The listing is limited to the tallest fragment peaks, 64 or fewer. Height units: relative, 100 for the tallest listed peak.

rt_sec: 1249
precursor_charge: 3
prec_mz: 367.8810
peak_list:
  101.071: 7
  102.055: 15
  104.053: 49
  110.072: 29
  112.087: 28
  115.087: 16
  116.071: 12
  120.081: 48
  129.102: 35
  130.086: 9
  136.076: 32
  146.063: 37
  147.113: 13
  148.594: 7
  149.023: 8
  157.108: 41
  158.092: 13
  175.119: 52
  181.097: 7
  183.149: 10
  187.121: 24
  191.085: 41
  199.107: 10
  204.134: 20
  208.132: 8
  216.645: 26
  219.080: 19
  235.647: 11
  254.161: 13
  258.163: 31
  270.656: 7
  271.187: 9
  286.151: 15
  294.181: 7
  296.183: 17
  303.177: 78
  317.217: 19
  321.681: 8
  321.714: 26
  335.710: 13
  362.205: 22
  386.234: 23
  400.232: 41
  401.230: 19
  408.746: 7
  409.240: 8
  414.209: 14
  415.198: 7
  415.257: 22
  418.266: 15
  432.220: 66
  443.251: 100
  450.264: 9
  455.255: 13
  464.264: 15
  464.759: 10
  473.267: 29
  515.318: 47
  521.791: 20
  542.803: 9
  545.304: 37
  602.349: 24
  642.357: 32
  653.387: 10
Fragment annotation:
y1 175.119
y2 303.177
y3 432.220
y4 545.304
y5 642.357
y5++ 321.681
y7++ 473.267
b2++ 157.108
b5++ 335.710
b6++ 400.232
b7++ 464.264
y1-NH3 158.092
y2-NH3 286.151
y3-H2O 414.209
y3-NH3 415.198
b2-NH3 296.183
b2-NH3++ 148.594
b3-NH3 443.251
b4-NH3++ 270.656
b5-NH3 653.387
b7-H2O++ 455.255
precursor-NH3+++ 362.205
int. RFP 401.230
Imm-Q 101.071
Imm-E 102.055
Imm-R-NH3 112.087
Imm-F 120.081
Candidate: RRFPLEQR (confidence 0.99)
Error: +0.8 ppm; Matched intensity: 51%; Cleavages seen: 7 of 7; Source protein: Mitochondrial disaggregase (CLPB, Q9H078); Protein positions: 335-342; Taxon: Homo sapiens; Precursor neutral mass: 1100.621 Da; Order not shown by the fragments: none

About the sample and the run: Source organism: Homo sapiens. Sample conditions: treatment: untreated. The proteins underwent trypsin digestion. Mass spectrometer: Orbitrap Exploris 240. Fragmentation method: HCD.